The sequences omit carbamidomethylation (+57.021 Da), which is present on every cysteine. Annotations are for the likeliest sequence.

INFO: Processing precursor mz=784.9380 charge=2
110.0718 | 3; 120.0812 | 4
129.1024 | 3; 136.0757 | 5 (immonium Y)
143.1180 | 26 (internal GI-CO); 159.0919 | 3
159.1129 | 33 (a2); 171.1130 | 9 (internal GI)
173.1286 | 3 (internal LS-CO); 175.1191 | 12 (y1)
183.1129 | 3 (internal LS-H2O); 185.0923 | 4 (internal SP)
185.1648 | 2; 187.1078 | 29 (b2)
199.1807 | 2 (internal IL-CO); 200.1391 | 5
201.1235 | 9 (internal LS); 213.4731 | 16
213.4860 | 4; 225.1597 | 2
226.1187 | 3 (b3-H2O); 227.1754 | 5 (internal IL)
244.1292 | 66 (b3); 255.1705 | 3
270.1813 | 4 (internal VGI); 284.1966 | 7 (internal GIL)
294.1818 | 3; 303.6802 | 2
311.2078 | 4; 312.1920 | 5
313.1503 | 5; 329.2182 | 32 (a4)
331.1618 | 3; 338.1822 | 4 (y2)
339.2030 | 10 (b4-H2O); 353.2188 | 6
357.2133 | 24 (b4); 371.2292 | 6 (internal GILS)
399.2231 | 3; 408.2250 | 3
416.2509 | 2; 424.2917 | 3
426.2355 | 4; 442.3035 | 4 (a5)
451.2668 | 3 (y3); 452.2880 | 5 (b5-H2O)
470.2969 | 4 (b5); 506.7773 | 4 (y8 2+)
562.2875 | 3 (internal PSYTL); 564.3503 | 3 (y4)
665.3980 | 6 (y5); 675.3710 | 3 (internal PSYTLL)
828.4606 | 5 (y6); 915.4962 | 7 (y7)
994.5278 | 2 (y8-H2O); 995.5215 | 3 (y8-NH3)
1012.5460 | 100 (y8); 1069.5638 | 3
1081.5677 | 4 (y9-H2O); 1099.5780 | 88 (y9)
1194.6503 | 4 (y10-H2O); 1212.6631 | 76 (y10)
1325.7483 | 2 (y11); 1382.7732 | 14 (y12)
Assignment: SVGILSPSYTLLYR
Conf.: 99%
Formula: C73H117N17O21 | Calculated mass: 1567.8610 Da | Share of listed intensity explained: 87% | Cleavages seen: 12 of 13 | Residues the ladder does not order: S1-V2

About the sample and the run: The proteins underwent trypsin digestion. Fragmentation was done with HCD.